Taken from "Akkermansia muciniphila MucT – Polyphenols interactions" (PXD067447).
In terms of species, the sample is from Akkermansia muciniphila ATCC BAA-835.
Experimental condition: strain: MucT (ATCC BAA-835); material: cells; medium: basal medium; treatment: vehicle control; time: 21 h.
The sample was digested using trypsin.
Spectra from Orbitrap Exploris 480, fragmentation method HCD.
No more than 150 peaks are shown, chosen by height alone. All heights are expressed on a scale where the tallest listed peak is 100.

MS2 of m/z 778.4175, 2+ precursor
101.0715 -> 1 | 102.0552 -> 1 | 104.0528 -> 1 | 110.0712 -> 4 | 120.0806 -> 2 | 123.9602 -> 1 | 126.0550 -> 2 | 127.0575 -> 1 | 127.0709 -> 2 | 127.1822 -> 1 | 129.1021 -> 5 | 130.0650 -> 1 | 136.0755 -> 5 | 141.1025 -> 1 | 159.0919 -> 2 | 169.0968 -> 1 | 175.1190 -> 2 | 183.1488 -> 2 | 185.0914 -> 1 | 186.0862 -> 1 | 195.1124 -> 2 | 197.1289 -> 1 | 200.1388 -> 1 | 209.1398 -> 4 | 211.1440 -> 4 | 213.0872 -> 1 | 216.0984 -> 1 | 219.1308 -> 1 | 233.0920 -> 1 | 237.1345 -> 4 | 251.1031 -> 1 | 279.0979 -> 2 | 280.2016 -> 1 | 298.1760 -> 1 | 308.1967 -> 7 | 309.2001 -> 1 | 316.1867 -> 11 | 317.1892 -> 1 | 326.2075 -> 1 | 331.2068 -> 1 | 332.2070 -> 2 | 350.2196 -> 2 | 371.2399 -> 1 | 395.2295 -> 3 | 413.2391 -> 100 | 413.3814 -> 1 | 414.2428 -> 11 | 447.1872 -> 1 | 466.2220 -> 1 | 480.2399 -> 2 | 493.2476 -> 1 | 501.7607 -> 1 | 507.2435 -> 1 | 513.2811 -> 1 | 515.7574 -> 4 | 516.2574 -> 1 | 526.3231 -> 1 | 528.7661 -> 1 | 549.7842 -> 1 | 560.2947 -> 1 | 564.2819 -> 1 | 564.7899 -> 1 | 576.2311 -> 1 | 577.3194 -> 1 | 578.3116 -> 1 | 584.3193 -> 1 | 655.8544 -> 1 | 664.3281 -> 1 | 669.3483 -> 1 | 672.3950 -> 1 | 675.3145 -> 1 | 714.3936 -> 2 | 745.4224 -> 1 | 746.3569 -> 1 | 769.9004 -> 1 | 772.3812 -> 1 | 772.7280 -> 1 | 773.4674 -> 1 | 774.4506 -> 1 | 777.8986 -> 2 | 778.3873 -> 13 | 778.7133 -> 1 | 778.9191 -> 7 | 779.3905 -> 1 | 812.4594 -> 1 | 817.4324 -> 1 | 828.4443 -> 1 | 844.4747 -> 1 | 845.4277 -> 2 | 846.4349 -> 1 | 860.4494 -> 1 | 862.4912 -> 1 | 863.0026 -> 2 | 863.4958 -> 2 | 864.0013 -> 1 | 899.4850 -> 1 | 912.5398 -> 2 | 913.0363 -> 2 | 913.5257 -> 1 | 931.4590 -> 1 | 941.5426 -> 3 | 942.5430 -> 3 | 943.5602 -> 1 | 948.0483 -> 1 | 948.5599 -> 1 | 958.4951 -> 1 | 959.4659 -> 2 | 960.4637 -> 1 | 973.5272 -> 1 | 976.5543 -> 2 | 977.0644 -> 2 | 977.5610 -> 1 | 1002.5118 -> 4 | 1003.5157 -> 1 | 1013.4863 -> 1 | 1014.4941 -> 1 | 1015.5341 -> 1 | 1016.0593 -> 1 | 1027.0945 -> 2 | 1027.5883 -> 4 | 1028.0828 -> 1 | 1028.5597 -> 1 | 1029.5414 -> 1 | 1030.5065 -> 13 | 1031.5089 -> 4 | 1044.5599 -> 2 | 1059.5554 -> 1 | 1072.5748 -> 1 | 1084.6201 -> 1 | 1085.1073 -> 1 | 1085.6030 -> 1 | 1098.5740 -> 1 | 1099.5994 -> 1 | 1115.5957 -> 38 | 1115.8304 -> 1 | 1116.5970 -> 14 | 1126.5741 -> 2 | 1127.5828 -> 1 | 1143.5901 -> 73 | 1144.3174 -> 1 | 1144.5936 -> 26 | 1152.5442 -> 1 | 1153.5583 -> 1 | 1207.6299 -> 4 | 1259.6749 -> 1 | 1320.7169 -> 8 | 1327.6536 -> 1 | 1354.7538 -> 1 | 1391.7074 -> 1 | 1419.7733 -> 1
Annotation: 219.1308 [y2]; 316.1867 [y3]; 413.2391 [y4]; 526.3231 [y5]; 186.0862 [b2]; 560.2947 [b5]; 675.3145 [b6]; 746.3569 [b7]; 845.4277 [b8]; 959.4659 [b9]; 480.2399 [b9++]; 1030.5065 [b10]; 515.7574 [b10++]; 1143.5901 [b11]; 669.3483 [b13++]; 298.1760 [y3-H2O]; 395.2295 [y4-H2O]; 1013.4863 [b10-NH3]; 507.2435 [b10-NH3++]; 1126.5741 [b11-NH3]; 817.4324 [a8]; 1002.5118 [a10]; 1115.5957 [a11]; 769.9004 [precursor-NH3++]; 183.1488 [int(LP-CO)]; 195.1124 [int(PP)]; 211.1440 [int(LP)]; 308.1967 [int(LPP)]; 101.0715 [Q immonium]; 120.0806 [F immonium]; 309.2001 [int(LPP) iso1]; 317.1892 [y3 iso1]; 414.2428 [y4 iso1]; 516.2574 [b10++ iso1]; 846.4349 [b8 iso1]; 960.4637 [b9 iso1]; 1003.5157 [a10 iso1]; 1031.5089 [b10 iso1]; 1116.5970 [a11 iso1]; 1127.5828 [b11-NH3 iso1]; 1144.5936 [b11 iso1]
Possible identities:
* GQAFRDAVNALPPLS: 90%
Modified residues: none
Molecular formula: C69H110N20O21
Calculated monoisotopic mass: 1554.8154 Da
Mass error: +3.2 ppm
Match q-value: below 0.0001
Protein's organism: Akkermansia muciniphila
Neutral mass: 1554.820 Da
Residues whose order the peaks leave open: G1-Q2, A3-R5, L14-S15